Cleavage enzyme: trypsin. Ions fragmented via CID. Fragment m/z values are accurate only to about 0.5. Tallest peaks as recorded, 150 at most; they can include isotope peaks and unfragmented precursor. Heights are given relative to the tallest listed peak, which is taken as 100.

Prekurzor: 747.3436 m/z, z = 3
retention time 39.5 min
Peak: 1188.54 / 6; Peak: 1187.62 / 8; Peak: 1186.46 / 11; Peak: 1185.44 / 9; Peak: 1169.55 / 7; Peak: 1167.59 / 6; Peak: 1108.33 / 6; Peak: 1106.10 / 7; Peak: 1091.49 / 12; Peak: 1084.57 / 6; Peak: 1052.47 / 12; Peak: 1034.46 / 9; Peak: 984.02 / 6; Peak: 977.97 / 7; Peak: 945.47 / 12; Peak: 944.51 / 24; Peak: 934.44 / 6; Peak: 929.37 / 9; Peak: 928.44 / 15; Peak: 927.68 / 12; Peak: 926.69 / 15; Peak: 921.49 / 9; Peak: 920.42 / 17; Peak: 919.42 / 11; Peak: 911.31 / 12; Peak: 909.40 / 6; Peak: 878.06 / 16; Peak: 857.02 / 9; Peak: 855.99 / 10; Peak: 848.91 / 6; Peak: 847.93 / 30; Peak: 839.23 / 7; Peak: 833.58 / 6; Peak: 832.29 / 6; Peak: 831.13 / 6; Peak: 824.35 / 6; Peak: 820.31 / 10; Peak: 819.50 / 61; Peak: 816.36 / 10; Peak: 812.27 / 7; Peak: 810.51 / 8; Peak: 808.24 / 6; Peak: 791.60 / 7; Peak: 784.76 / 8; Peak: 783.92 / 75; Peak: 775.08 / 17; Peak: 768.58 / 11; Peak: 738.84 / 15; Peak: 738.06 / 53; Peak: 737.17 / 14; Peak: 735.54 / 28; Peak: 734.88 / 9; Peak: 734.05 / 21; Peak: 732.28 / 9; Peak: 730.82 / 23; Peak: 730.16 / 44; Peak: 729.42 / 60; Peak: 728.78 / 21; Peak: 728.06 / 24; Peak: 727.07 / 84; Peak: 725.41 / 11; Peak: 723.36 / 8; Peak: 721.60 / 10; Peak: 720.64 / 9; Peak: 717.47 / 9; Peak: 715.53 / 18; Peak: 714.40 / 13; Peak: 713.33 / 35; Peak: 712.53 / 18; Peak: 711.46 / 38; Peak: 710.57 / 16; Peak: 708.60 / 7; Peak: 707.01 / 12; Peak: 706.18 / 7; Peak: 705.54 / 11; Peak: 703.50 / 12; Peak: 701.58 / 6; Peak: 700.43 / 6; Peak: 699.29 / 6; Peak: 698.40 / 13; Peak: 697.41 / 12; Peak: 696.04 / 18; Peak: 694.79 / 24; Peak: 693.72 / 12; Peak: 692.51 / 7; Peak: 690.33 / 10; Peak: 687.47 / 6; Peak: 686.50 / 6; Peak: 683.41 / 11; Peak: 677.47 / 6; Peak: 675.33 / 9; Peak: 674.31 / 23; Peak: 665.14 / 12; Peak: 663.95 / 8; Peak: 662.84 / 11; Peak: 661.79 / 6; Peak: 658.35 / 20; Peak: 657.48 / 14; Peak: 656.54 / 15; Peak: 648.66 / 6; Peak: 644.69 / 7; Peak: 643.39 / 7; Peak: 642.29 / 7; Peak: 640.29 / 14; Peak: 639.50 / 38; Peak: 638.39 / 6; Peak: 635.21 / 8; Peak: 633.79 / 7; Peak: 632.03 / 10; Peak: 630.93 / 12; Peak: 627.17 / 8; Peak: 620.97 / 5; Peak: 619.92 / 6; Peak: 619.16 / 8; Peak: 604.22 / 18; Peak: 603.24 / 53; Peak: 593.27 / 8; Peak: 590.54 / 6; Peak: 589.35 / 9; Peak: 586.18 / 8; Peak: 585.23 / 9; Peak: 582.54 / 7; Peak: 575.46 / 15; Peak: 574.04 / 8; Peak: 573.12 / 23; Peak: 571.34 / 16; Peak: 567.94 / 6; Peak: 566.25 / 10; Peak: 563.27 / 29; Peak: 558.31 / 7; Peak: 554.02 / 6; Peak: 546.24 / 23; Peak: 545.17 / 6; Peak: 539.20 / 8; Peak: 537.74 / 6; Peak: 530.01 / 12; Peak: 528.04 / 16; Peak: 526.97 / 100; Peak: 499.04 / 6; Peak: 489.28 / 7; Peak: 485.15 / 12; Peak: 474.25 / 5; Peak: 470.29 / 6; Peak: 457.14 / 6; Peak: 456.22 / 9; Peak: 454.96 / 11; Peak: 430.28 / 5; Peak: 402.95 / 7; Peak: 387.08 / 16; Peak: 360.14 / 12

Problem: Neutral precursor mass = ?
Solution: By the relation M = (m/z − 1.00728) × 3, M is 2239.009 Da.

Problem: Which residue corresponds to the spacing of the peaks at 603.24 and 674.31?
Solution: A residue mass of 71.04, that of alanine (A), matches the observed gap of 71.07.

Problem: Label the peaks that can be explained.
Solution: y3 at 360.14; y4 at 489.28; y5 at 546.24; y6 at 603.24; y7 at 674.31; y9 at 816.36; y21(2+) at 855.99; y22(2+) at 920.42; b7 at 658.35; b8 at 729.42; b11 at 928.44; b14 at 1185.44; b19(2+) at 783.92; b20(2+) at 819.50; b21(2+) at 847.93; y6-H2O at 585.23; y6 iso1 at 604.22; y7 iso1 at 675.33; b11 iso1 at 929.37

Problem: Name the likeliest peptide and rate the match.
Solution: VEDGEGAAGAAADAPAAAAAGGEGQR
Match confidence: high, 99%

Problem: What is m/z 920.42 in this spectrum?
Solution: The signal at m/z 920.42 is annotated y22(2+): the last 22 residues (EGAAGAAADAPAAAAAGGEGQR), charge 2+.

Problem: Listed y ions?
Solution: y3, y4, y5, y6, y7, y9, y21 and y22.

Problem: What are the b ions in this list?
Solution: b7, b8, b11, b14, b19, b20 and b21.

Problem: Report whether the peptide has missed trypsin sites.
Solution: None.